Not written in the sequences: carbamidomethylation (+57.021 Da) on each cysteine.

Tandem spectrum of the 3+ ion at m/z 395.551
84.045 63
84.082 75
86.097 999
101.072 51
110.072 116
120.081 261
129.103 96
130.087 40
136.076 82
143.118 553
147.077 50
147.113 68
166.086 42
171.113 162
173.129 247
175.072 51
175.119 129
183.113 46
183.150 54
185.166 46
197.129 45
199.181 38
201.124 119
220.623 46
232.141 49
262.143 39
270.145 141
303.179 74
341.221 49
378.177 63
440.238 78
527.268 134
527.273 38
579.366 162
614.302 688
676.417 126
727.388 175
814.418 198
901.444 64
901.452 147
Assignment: GLLSSISSHAGR
Match confidence: near certain
Modified residues: none
Molecular formula: C49H85N17O17
Calculated mass: 1183.6309 Da
Explained intensity: 71%
Bond coverage: 10 of 11
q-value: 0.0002
Observed mass: 1183.631 Da
Annotated peaks:
imm L/I 86.097
imm H 110.072
a2 143.118
int SS-CO 147.077
b2 171.113
int LS-CO 173.129
int SS 175.072
y1 175.119
int LS-H2O 183.113
int LS 201.124
y4++ 220.623
y2 232.141
y3 303.179
y4 440.238
y5 527.268
y6 614.302
y7 727.388
y8 814.418
y9 901.452

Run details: Taxonomy: Sordaria macrospora. Proteins were proteolysed with trypsin. The instrument used was Q Exactive HF. Multiply charged fragments may be listed at their singly charged m/z, since the data were charge-deconvoluted.